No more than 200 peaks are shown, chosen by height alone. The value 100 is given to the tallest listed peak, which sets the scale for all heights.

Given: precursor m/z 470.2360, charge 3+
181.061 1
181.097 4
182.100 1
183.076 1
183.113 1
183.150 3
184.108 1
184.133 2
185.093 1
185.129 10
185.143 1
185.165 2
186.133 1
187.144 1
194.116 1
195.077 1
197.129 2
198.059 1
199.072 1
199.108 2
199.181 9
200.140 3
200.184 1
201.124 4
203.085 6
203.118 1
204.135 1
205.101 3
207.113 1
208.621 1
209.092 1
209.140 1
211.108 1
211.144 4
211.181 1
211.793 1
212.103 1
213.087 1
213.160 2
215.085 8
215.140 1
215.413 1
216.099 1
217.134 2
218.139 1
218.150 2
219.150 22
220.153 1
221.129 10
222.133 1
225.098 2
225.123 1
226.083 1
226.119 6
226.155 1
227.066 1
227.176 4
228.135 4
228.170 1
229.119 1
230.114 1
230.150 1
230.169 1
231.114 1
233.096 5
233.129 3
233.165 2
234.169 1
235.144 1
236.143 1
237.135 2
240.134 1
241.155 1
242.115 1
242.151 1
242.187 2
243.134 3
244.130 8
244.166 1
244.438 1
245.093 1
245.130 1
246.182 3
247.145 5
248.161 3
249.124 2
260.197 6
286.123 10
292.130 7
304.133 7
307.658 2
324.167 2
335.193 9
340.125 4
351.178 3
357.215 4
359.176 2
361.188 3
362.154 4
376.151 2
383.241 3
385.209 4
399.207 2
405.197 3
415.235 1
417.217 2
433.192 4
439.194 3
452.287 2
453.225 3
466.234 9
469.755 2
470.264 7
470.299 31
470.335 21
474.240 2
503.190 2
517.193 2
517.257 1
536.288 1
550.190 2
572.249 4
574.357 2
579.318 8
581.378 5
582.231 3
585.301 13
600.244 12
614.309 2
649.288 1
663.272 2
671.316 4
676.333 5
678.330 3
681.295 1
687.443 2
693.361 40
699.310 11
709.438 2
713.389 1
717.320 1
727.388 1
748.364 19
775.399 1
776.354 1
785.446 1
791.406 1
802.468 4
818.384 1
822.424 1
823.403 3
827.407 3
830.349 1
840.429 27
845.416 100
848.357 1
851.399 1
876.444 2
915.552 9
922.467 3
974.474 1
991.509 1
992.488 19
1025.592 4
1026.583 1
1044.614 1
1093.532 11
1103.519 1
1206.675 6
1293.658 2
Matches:
1) IAMTFPYDSHVK | 99%
Chemical formula: C65H97N15O18S; Monoisotopic mass: 1407.6857 Da; Mass error: +0.4 ppm; Intensity explained: 34%; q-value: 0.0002; Protein: Putative glycosyltransferase HOC1 (HOC1, P47124); Location: 118-129; Species: Saccharomyces cerevisiae; Neutral mass: 1407.686 Da; Residues whose order the peaks leave open: I1-A2, D8-S9, V11-K12
What each peak is: 185.129: b(2), 186.133: b(2) isotope, 228.170: y(2)-H2O, 246.182: y(2), 286.123: internal-AMT-H2O, 304.133: internal-AMT, 324.167: internal-SHV, 340.125: internal-DSH, 376.151: internal-PYD, 383.241: y(3), 399.207: b(4)-H2O, 417.217: b(4), 439.194: internal-DSHV, 503.190: internal-YDSH, 585.301: y(5), 600.244: internal-PYDSH, 699.310: internal-PYDSHV, 748.364: y(6), 827.407: y(7)-H2O, 845.416: y(7), 974.474: y(8)-H2O, 992.488: y(8), 1093.532: y(9)

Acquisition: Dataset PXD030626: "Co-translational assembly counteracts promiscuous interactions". The origin of the sample is Saccharomyces cerevisiae. Sample conditions: material: affinity pull-down eluate. Proteolytic enzyme: trypsin. The experiment used Orbitrap Fusion Lumos as its mass spectrometer. Multiply charged fragments may be listed at their singly charged m/z, since the data were charge-deconvoluted.